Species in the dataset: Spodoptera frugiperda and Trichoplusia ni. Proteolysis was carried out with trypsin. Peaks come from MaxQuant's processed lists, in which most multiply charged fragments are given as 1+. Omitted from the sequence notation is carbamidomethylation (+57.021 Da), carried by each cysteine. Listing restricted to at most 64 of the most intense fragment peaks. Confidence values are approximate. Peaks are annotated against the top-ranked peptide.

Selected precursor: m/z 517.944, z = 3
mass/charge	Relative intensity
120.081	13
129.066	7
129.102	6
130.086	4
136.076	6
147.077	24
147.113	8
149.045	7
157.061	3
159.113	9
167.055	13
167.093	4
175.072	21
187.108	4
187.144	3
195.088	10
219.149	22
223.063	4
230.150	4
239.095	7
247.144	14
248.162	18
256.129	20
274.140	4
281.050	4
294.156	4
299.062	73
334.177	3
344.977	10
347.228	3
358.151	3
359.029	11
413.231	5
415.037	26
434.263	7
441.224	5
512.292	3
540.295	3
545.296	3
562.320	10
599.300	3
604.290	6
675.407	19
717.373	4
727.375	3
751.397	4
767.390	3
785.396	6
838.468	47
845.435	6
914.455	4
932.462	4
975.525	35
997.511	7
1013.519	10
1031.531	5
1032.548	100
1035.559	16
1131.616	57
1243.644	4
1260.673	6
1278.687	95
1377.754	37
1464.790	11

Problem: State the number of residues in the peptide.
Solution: Its length is 14 residues.

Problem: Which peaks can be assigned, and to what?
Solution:
120.081	imm. F
129.102	y1-H2O+
130.086	y1-NH3+
136.076	imm. Y
147.077	a2+
147.113	y1+
157.061	b2-H2O+
159.113	internal SV-CO
167.093	internal GH-CO
175.072	b2+
187.108	internal SV
195.088	internal GH
219.149	internal VF-CO
230.150	y2-H2O+
247.144	internal VF
248.162	y2+
256.129	b3-H2O+
274.140	b3+
294.156	internal VGH
334.177	internal SVF
347.228	y3+
358.151	internal GHY
434.263	y4+
441.224	internal FVGH
545.296	y5-NH3+
562.320	y5+
675.407	y6+
838.468	y7+
975.525	y8+
1032.548	y9+
1131.616	y10+
1260.673	y11-H2O+
1278.687	y11+
1377.754	y12+
1464.790	y13+

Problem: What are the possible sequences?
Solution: SSVFVGHYLQSVTK, probability 99%